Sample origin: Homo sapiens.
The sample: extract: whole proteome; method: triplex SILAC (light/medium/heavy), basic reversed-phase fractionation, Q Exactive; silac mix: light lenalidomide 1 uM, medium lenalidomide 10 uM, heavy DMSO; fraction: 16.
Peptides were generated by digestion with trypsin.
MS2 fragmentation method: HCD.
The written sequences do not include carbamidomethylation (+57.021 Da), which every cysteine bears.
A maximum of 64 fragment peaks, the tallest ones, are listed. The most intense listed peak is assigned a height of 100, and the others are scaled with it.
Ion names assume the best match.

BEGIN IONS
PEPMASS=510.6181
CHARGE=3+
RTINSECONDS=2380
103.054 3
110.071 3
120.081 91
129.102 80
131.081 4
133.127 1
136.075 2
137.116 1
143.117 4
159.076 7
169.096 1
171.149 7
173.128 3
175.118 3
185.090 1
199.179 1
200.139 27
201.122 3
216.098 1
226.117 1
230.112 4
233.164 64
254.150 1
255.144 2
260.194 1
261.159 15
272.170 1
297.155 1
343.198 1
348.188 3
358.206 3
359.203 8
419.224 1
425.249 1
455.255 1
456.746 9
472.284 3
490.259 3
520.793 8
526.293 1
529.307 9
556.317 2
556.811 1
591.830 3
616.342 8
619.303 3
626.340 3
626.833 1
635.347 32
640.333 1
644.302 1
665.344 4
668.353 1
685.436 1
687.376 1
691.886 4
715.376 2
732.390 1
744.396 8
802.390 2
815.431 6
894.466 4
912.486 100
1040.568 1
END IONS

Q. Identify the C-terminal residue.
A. Arginine (R).

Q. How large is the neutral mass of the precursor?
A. Mass (neutral) 1528.832 Da, computed as (m/z − 1.00728) × 3.

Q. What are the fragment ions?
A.
y1 175.118
y2 272.170
y3 359.203
y4 472.284
y5 529.307
y6 616.342
y7 687.376
y8 744.396
y9 815.431
y10 912.486
y10^2 456.746
y11 1040.568
y11^2 520.793
y12^2 556.317
y13^2 591.830
y14^2 635.347
y15^2 691.886
b2 261.159
b3 348.188
b4 419.224
b5 490.259
b7^2 358.206
y2-NH3 255.144
y4-NH3 455.255
y10-H2O 894.466
y14-H2O^2 626.340
y14-NH3^2 626.833
a2 233.164
internal-SA-CO 131.081
internal-SA 159.076
internal-PA 169.096
internal-LS-CO 173.128
internal-SP 185.090
internal-AK 200.139
internal-LS 201.122
internal-GAS 216.098
internal-PAG 226.117
internal-SAA 230.112
internal-PAGA 297.155
internal-LSAA 343.198
immonium F 120.081

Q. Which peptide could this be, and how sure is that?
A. {"FLSAAKPAGASGLSPR": "99%"}

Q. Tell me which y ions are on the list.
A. y1, y2, y3, y4, y5, y6, y7, y8, y9, y10, y11, y12, y13, y14 and y15.